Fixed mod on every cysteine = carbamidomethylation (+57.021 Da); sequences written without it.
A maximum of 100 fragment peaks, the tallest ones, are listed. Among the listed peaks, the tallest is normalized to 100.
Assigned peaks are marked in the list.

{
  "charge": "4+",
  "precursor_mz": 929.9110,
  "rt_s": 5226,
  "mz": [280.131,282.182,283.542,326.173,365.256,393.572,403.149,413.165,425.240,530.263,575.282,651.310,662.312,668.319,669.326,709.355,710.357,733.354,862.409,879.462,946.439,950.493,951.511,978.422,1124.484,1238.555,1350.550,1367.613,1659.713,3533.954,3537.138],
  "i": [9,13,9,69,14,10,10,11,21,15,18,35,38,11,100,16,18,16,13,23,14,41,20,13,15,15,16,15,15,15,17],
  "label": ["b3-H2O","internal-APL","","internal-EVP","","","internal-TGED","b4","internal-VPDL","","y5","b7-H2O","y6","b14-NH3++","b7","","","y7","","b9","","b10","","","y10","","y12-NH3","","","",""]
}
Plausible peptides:
- (pyro)-QSVDGKAPLATGEDDDDEVPDLVENFDEASKNEAN (0.60)

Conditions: Species of origin: Homo sapiens. Sample details: material: cultured colon cancer cells; method: Q Exactive LC-MS/MS. The technique used to fragment the peptides was HCD.